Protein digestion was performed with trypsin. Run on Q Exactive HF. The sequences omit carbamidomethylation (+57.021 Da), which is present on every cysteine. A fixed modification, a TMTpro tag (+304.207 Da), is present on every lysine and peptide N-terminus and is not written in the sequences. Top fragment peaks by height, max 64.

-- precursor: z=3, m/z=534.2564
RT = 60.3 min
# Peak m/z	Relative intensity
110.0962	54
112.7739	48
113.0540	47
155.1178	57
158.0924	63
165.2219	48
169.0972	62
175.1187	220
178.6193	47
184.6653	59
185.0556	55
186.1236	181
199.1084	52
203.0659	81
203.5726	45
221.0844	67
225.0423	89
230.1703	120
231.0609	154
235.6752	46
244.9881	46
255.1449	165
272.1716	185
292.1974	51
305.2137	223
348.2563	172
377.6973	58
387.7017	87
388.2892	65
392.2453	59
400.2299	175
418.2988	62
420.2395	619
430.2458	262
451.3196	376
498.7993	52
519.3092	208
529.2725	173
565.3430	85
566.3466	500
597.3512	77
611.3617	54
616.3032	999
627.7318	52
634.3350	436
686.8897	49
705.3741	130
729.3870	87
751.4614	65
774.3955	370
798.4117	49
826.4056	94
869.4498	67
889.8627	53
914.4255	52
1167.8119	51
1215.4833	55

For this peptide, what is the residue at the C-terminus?
R, that is, arginine.

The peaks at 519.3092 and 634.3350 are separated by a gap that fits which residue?
Peak-to-peak difference 115.0258; matches aspartate (D), residue mass 115.0269.

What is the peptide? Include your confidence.
DVDAS(+79.97)LSEQPR (0.99)

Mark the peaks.
y1 175.1187; y2 272.1716; y3 400.2299; y4 529.2725; y5 616.3032; y6 729.3870; b1 420.2395; b2 519.3092; b3 634.3350; b4 705.3741; y1-NH3 158.0924; y2-NH3 255.1449; y7-H3PO4 798.4117; y8-H3PO4 869.4498; b5-H3PO4 774.3955; a1 392.2453; tag ion 305.2137